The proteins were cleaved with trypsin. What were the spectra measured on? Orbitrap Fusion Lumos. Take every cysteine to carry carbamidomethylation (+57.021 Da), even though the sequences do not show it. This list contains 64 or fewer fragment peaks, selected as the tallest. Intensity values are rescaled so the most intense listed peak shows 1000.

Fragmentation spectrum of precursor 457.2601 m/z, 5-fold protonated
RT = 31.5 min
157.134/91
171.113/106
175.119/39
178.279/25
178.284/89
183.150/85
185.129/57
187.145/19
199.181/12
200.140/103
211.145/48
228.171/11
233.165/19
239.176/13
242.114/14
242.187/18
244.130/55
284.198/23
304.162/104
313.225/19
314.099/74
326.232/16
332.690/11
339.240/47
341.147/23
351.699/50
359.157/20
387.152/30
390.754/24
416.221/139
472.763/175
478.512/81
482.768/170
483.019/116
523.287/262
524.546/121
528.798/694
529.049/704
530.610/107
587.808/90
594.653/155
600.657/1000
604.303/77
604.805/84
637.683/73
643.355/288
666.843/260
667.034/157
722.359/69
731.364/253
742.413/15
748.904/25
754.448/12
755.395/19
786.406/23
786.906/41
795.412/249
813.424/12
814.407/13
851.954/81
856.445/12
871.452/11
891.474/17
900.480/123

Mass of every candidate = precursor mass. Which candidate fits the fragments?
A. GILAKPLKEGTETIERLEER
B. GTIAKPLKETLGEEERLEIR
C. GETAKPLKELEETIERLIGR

A: GILAKPLKEGTETIERLEER.

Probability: 0.99
Peak assignments: y1 (175.119), y2 (304.162), y5++ (351.699), y6++ (416.221), y7++ (472.763), y8++ (523.287), y9++ (587.808), y11++ (666.843), y12++ (731.364), y13++ (795.412), y13+++ (530.610), y14++ (851.954), y15++ (900.480), y15+++ (600.657), y16+++ (643.355), y17+++ (667.034), b2 (171.113), b3 (284.198), y6-H2O (813.424), y6-NH3 (814.407), y12-H2O++ (722.359), y13-H2O++ (786.406), y13-NH3++ (786.906), y15-H2O++ (891.474), b5-H2O++ (233.165), internal-LA-CO (157.134), internal-PL-CO (183.150), internal-LA (185.129), internal-AK (200.140), internal-PL (211.145), internal-LK (242.187), internal-LAK (313.225), internal-KPL (339.240)